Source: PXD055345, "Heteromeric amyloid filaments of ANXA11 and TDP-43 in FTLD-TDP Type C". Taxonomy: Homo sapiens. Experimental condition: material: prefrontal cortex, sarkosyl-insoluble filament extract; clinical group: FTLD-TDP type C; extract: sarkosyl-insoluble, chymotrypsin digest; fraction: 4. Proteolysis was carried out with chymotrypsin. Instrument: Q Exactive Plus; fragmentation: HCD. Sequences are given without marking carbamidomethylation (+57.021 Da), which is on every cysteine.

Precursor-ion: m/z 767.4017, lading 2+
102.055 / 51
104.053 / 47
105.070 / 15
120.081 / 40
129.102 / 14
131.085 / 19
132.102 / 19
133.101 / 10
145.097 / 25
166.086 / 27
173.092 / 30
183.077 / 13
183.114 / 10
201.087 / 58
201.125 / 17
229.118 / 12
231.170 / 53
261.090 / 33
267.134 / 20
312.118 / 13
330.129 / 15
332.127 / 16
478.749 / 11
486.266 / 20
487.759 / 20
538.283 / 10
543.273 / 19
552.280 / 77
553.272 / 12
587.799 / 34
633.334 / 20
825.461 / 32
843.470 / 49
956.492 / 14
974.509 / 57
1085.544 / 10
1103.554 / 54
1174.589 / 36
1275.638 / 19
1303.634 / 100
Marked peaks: [(132.10, "y1+ +L"), (231.17, "y2+ +V"), (486.27, "b4+"), (633.33, "b5+ +F"), (843.47, "b7+ +PL"), (974.51, "b8+ +M"), (487.76, "b8++"), (1103.55, "b9+ +E"), (552.28, "b9++"), (1174.59, "b10+ +A"), (587.80, "b10++"), (1303.63, "b11+ +E"), (825.46, "b7-H2O+"), (956.49, "b8-H2O+"), (478.75, "b8-H2O++"), (1085.54, "b9-H2O+"), (543.27, "b9-H2O++"), (102.06, "a1+"), (1275.64, "a11+"), (173.09, "int(EA-CO)"), (183.08, "int(EA-H2O)"), (183.11, "int(TV-H2O)"), (201.09, "int(EA)"), (201.13, "int(TV)"), (229.12, "int(EV)"), (261.09, "int(ME)"), (312.12, "int(EAE-H2O)"), (330.13, "int(EAE)"), (332.13, "int(MEA)"), (104.05, "immonium M"), (120.08, "immonium F")]
Call: ETVRFPLMEAEVL
Assignment confidence: 99%
Modified residues: none
Matched intensity: 87%
Species: Homo sapiens
Precursor neutral mass: 1532.789 Da